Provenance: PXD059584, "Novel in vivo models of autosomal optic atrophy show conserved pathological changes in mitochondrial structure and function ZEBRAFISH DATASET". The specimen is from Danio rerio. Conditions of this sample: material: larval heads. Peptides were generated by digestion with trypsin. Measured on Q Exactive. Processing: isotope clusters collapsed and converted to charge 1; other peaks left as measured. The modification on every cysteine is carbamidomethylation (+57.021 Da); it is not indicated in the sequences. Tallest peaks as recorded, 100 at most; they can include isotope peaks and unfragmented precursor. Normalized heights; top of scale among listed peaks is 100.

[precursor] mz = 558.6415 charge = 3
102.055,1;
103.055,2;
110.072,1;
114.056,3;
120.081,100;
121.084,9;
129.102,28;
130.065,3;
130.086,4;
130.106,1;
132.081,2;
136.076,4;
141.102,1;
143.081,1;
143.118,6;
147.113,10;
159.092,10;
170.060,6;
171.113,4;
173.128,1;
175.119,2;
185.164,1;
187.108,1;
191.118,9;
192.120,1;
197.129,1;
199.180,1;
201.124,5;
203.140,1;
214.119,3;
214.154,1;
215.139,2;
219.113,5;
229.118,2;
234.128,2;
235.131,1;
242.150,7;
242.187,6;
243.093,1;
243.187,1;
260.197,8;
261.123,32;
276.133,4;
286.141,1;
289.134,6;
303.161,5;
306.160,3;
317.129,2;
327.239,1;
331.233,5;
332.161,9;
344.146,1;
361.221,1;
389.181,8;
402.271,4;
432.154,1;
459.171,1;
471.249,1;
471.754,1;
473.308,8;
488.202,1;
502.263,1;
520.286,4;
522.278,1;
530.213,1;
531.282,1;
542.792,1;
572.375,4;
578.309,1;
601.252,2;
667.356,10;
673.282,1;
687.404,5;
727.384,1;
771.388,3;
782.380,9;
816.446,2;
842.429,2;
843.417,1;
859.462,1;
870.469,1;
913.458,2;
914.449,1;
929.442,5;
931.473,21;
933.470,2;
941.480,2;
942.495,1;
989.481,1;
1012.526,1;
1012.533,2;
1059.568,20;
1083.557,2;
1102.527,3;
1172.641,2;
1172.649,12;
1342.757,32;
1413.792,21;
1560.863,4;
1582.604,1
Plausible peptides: {"[Acetyl]-AFAGILKDEDVAAALK": "very high, 99%"}
Molecular formula: C76H124N18O24; Mass error: -0.5 ppm; Matched intensity: 76%; Cleavages seen: 15 of 15; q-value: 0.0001; Residues whose order the peaks leave open: none
Fragment annotation:
  102.055 immonium E
  114.056 b1
  120.081 immonium F
  121.084 immonium F 13C
  129.102 y1-H2O
  130.086 y1-NH3
  130.106 y1-H2O 13C
  143.081 int AA
  143.118 int GI-CO
  147.113 y1
  171.113 int GI
  191.118 int FA-CO
  192.120 int FA-CO 13C
  214.119 int AAA
  219.113 int FA
  242.150 int AGI
  242.187 y2-H2O
  243.187 y2-H2O 13C
  260.197 y2
  261.123 b2
  276.133 int FAG
  286.141 int DVA
  331.233 y3
  332.161 b3
  344.146 int EDV
  389.181 b4
  402.271 y4
  459.171 int DEDV
  473.308 y5
  488.202 int KDED
  502.263 b5
  572.375 y6
  687.404 y7
  816.446 y8
  913.458 y9-H2O
  914.449 y9-NH3
  931.473 y9
  1059.568 y10
  1172.649 y11
  1342.757 y13
  1413.792 y14
  1560.863 y15